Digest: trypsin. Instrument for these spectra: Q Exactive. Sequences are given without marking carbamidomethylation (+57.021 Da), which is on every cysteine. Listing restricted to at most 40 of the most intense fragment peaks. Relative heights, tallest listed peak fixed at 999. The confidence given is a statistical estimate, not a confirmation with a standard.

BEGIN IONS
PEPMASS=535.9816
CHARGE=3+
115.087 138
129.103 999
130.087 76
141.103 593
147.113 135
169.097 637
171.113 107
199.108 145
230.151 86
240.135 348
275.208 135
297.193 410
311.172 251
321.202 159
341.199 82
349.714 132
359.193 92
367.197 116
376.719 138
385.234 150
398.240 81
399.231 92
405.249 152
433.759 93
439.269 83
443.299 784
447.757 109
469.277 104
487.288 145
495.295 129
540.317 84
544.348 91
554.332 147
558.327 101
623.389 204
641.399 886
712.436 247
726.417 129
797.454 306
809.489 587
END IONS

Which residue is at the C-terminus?
Residue: lysine (K).

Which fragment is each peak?
147.113 (y1), 275.208 (y2), 443.299 (y4), 544.348 (y5), 641.399 (y6), 321.202 (y6(2+)), 712.436 (y7), 809.489 (y8), 405.249 (y8(2+)), 359.193 (b3), 487.288 (b4), 726.417 (b7), 797.454 (b8), 399.231 (b8(2+)), 447.757 (b9(2+)), 129.103 (y1-H2O), 130.087 (y1-NH3), 623.389 (y6-H2O), 240.135 (b2-H2O), 469.277 (b4-H2O), 230.151 (a2), 141.103 (int PA-CO), 169.097 (int PA), 171.113 (int PT-CO), 199.108 (int PT), 297.193 (int KPA), 311.172 (int PAAA), 367.197 (int PAPT), 398.240 (int TKPA), 495.295 (int PTPAK)

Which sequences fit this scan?
KETKPAAAPAPTPAKK, near certain